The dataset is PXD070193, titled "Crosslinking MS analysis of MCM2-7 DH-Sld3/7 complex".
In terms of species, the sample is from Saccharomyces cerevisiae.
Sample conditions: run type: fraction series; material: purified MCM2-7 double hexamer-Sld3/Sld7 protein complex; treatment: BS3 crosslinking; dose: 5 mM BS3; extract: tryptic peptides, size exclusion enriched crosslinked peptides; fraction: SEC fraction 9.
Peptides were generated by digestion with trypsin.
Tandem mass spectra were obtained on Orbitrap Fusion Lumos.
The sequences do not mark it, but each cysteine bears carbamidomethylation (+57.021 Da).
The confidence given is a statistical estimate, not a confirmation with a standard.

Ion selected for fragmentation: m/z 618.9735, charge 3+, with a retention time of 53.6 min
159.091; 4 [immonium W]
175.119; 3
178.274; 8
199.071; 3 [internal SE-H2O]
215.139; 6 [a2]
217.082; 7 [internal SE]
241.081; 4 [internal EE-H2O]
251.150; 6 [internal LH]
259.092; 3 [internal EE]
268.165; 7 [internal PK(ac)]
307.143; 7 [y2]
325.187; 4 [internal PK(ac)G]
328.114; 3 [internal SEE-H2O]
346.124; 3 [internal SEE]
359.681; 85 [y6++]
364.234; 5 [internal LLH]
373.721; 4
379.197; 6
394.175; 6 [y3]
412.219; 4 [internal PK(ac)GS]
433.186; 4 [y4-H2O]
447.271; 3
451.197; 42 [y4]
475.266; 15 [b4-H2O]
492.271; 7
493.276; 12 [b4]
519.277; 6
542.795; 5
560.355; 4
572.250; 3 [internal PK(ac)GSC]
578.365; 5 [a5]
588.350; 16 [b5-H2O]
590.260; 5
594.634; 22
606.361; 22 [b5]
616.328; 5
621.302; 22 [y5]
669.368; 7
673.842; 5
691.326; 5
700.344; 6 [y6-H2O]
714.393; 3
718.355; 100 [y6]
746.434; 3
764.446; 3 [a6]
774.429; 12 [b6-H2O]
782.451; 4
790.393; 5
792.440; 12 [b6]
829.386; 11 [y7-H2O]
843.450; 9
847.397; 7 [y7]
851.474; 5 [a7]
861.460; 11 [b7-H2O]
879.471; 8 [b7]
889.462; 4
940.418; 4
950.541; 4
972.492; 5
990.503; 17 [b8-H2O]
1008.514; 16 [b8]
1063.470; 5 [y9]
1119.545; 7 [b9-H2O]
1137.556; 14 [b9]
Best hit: ELLHLWSEEPK(ac)GSCK (0.90)
Modified residues: acetylation on K11; Explained intensity: 80%; Cleavages seen: 10 of 14; Protein's organism: Saccharomyces cerevisiae; Precursor neutral mass: 1853.899 Da